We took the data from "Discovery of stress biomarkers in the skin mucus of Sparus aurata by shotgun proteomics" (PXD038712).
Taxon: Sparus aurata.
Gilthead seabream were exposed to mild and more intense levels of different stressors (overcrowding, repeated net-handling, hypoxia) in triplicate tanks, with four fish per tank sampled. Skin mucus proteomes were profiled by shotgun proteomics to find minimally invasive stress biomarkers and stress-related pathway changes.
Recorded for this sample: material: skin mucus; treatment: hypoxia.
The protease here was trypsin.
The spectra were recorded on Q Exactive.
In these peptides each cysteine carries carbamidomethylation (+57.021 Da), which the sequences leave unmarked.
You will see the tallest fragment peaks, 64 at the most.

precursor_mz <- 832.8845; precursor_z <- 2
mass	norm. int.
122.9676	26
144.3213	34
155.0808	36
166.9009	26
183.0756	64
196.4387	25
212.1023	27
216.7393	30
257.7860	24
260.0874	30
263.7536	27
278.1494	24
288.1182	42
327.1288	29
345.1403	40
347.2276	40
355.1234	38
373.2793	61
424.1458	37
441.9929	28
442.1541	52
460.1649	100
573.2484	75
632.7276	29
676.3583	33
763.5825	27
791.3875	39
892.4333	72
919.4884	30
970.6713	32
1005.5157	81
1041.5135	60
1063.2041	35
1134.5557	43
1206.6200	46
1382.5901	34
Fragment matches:
y3 347.2276
y6 676.3583
y7 791.3875
y8 892.4333
y9 1005.5157
y10 1134.5557
b5 460.1649
b2-H2O 183.0756
b4-H2O 355.1234
b5-H2O 442.1541
int. GDS 260.0874
int. SAE 288.1182
Sequence: EAGDSAELTDNSQLSK
Confidence: 90%
PTMs: none
Chemical formula: C66H109N19O31
Error: +0.5 ppm
Backbone bonds with an ion: 7 of 15